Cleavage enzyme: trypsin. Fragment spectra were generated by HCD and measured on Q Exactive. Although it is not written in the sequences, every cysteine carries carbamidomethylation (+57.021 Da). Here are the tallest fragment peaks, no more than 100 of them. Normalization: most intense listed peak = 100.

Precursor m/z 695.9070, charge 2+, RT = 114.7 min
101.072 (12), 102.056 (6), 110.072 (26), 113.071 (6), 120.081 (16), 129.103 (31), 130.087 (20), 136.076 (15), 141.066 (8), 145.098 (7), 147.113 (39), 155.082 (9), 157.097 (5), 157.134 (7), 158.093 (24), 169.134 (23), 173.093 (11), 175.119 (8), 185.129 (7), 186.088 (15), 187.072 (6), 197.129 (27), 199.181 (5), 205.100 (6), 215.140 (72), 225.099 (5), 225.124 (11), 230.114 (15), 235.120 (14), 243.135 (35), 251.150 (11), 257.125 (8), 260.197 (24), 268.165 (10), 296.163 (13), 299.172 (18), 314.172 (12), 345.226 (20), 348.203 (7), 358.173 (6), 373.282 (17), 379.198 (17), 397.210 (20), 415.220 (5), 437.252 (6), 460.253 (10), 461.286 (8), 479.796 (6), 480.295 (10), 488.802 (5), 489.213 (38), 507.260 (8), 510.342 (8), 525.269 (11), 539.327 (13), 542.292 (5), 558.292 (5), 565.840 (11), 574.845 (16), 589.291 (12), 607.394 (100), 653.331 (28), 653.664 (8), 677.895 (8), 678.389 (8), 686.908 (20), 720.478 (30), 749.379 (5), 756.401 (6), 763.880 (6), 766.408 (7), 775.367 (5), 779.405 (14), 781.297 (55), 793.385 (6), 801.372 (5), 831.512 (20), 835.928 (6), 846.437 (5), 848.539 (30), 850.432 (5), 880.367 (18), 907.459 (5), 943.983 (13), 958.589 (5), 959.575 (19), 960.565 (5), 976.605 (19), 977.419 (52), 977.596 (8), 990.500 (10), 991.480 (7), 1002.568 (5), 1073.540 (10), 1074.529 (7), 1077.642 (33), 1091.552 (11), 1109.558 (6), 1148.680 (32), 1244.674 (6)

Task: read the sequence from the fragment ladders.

The neutral mass of the precursor (m/z 695.9070, 2+) is 1389.799 Da.

Starting from water plus a proton (19.018), the y series reads from the C-terminus:
y1 147.113: +128.095 = K
y2 260.197: +113.084 = L/I
y3 373.282: +113.085 = L/I
y4 510.342: +137.060 = H
y5 607.394: +97.052 = P
y6 720.478: +113.084 = L/I
y7 848.539: +128.061 = Q
y8 976.605: +128.066 = Q
y9 1077.642: +101.037 = T
y10 1148.680: +71.038 = A
From the final y ion to the whole peptide (MH+): 242.13 = maybe E + L/I, or K + N; order not shown

b series read N-terminus first; origin at a proton (1.007):
b2 243.135: +242.128 = maybe E + L/I, or K + N; order not shown
b3 314.172: +71.037 = A
b4 415.220: +101.048 = T

Partial sequence: [242.128 Da]ATQQLPHLLK. Read L as L or I.

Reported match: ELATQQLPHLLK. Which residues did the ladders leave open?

242.128 Da is EL, whose residues add up to 242.127.
Its calculated mass is 1389.798 Da, and the precursor gives 1389.799.

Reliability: 0.99
Fragment matches: imm. Q = 101.072; a1 = 102.056; imm. H = 110.072; y1-H2O = 129.103; y1-NH3 = 130.087; internal AT-CO = 145.098; y1 = 147.113; internal AT-H2O = 155.082; internal LA-CO = 157.134; internal AT = 173.093; internal LA = 185.129; a2 = 215.140; b2-H2O = 225.124; internal TQ = 230.114; internal PH = 235.120; b2 = 243.135; internal HL = 251.150; internal QQ = 257.125; y2 = 260.197; b3-H2O = 296.163; b3 = 314.172; internal LPH = 348.203; internal TQQ = 358.173; y3 = 373.282; b4-H2O = 397.210; b4 = 415.220; internal LPHL = 461.286; y8++ = 488.802; y4 = 510.342; b5-H2O = 525.269; y9++ = 539.327; y10-H2O++ = 565.840; y10++ = 574.845; y5 = 607.394; b6-H2O = 653.331; precursor-H2O++ = 686.908; y6 = 720.478; b7-H2O = 766.408; y7-NH3 = 831.512; y7 = 848.539; y8-NH3 = 959.575; y8 = 976.605; y9 = 1077.642; y10 = 1148.680